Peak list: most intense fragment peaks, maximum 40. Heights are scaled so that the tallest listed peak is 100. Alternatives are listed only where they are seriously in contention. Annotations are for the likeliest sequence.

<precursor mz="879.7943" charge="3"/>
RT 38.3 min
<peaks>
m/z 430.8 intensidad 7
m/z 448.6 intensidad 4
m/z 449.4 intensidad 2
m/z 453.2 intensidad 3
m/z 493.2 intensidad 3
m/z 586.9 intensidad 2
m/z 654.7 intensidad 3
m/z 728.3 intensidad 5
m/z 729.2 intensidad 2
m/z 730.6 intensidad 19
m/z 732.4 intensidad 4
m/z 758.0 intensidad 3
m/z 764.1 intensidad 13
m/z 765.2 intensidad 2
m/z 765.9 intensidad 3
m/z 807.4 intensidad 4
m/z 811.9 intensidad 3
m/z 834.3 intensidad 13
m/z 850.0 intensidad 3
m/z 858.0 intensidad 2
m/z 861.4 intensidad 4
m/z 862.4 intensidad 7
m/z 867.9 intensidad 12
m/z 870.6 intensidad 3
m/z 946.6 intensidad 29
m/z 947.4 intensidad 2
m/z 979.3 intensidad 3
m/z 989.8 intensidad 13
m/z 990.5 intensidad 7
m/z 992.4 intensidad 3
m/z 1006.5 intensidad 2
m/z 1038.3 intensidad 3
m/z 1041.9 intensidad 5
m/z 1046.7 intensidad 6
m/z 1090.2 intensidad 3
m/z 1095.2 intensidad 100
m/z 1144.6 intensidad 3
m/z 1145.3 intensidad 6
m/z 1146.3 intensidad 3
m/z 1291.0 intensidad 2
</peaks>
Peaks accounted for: [(730.6, "y22^3"), (764.1, "y23^3"), (834.3, "y16^2"), (946.6, "y19^2"), (989.8, "y20^2 or b19-17^2"), (1046.7, "y21^2"), (1095.2, "y22^2")]
Best match: EAFTPLSPGANPSYSSPYKGALAALK [good, 90%]
Elemental formula: C121H185N29O37
Monoisotopic mass: 2636.3486 Da
Error: +4.7 ppm
Intensity explained: 61%
Bonds covered: 5 of 25
Protein match: Formate acetyltransferase (C8U37_10680, A0A2T5IM95)
Protein's organism: Trichococcus patagoniensis
Measured neutral mass: 2636.361 Da
Order not shown by the fragments: E1-F3, L6-S7, P8-A10, N11-K26

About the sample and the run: Biological source: Trichococcus patagoniensis. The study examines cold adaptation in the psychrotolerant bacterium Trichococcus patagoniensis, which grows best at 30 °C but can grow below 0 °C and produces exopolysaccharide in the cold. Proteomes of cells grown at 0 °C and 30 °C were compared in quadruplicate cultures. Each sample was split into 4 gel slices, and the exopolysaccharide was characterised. The sample: strain: DSM 18806T; material: cells; treatment: growth at 30 °C; extract: French press lysate, in-gel tryptic digest; fraction: gel slice a. Cleavage enzyme: trypsin. Acquired on LTQ Orbitrap with CID. Fragment masses are of low resolution, good to about 0.5 m/z.